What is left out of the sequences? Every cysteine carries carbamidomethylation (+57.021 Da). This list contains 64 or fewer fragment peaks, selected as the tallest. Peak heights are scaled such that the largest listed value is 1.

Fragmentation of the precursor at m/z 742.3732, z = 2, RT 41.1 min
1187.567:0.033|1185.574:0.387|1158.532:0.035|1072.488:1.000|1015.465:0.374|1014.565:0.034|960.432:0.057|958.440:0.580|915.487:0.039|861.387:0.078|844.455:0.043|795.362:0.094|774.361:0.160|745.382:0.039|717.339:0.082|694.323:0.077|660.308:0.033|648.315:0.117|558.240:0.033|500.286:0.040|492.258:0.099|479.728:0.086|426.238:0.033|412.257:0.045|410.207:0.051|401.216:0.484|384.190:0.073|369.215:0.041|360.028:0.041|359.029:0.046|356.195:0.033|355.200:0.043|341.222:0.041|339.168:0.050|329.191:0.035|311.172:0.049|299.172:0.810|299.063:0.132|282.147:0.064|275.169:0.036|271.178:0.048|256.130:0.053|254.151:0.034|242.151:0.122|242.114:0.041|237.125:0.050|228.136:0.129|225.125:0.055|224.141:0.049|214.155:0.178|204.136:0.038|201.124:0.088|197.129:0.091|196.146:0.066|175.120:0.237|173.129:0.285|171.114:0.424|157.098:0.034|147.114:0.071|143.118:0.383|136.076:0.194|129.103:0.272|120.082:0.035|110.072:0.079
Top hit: AVQLGGPSGGCVPER
Estimated probability: 99%
Mods: only the fixed ones | Monoisotopic mass: 1482.7249 Da | Share of listed intensity explained: 71% | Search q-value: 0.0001 | Source protein: NADP-reducing hydrogenase subunit HndC (nuoF, Q1PW49) | Species: Kuenenia stuttgartiensis | Order not fixed by the main ion series: A1-V2, G10-C11, P13-E14
Fragment annotation: 175.120 y(1); 401.216 y(3); 500.286 y(4); 717.339 y(6); 774.361 y(7); 861.387 y(8); 958.440 y(9); 479.728 y(9) 2+; 1015.465 y(10); 1072.488 y(11); 1185.574 y(12); 171.114 b(2); 299.172 b(3); 412.257 b(4); 384.190 y(3)-NH3; 648.315 y(13)-H2O 2+; 282.147 b(3)-NH3; 143.118 a(2); 271.178 a(3); 197.129 internal-VP; 214.155 internal-QL-CO; 228.136 internal-VQ; 242.114 internal-GPS; 242.151 internal-QL; 341.222 internal-VQL; 356.195 internal-QLGG; 558.240 internal-PSGGCV

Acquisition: Organisms in this study: Candidatus Kuenenia stuttgartensis and Candidatus Brocadia sapporoensis. Sample conditions: material: enrichment culture biomass. The digestion used trypsin. Instrument and fragmentation method: Q Exactive, HCD.